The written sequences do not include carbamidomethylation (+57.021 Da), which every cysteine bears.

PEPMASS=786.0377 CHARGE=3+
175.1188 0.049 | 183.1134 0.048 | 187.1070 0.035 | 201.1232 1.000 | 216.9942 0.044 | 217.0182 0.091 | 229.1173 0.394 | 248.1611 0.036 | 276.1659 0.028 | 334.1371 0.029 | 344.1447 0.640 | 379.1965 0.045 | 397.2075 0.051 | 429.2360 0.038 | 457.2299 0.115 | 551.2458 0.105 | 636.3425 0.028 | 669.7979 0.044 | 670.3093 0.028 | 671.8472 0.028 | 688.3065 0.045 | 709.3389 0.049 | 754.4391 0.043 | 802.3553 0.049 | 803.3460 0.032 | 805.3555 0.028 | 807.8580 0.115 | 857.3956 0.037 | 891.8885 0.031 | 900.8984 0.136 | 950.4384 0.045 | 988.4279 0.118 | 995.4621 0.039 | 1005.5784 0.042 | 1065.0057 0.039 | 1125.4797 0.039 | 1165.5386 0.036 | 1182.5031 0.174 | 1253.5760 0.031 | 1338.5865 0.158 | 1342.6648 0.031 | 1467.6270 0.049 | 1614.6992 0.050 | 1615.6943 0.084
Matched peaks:
  248.1611 y2
  379.1965 y3
  551.2458 y5
  688.3065 y6
  802.3553 y7
  988.4279 y8
  1125.4797 y9
  1182.5031 y10
  1338.5865 y12
  669.7979 y12²⁺
  1467.6270 y13
  1614.6992 y14
  807.8580 y14²⁺
  857.3956 y15²⁺
  900.8984 y16²⁺
  950.4384 y17²⁺
  229.1173 b2
  344.1447 b3
  457.2299 b4
  670.3093 y6-H2O
  891.8885 y16-H2O²⁺
  201.1232 a2
  187.1070 int. VS
  334.1371 int. FEG
  1615.6943 y14 isotope
ID: DIDLVSVFEGVGHWNHGDMTK
Certainty: 99%
Calculated monoisotopic mass: 2355.0954 Da
Error: -1.7 ppm
Protein match: Dihydroxy-acid dehydratase (ilvD, Q8DRT7)
Location: 164-184
Protein's organism: Streptococcus mutans
Observed mass: 2355.091 Da

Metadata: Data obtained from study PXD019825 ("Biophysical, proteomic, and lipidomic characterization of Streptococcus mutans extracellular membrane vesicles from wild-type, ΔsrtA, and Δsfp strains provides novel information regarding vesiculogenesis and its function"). The sample was prepared from Streptococcus mutans serotype C. Proteolysis was carried out with trypsin. Analysis was carried out on Q Exactive HF.